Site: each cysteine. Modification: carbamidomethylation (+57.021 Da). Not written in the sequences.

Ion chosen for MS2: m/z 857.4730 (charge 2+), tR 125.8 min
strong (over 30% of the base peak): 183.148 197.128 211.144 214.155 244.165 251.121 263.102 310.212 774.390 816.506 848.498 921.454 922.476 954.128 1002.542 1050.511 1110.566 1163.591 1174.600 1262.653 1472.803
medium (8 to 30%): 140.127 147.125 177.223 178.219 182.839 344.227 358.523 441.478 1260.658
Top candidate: QLPLVIEFTEQTAPK [99%]
Formula: C79H128N18O24; Monoisotopic mass: 1712.9349 Da; Intensity explained: 44%; Bonds covered: 7 of 14; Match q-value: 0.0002; From protein: Protein disulfide-isomerase (P4HB, P07237); Protein positions: 233-247; Species: Homo sapiens; Peptide ends: one end was not made by the enzyme; Order taken from the database: Q1-L2, P3-L4, T9-A13, P14-K15
Ion assignments: a2 at 214.155, y2 at 244.165, internal PLV at 310.212, y7 at 774.390, y8 at 921.454, y9 at 1050.511, y10 at 1163.591, y11 at 1262.653, y13 at 1472.803

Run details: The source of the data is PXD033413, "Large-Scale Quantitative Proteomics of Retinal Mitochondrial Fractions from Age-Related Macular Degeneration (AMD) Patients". The sample analysed here came from Homo sapiens. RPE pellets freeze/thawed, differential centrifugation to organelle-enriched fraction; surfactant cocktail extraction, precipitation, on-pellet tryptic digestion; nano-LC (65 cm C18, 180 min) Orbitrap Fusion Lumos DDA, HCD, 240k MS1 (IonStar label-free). Sample conditions: material: retinal pigment epithelium, organelle-enriched fraction; clinical group: no AMD (Minnesota Grading System stage 1). The enzyme used for digestion was trypsin. Recorded on Orbitrap Fusion Lumos.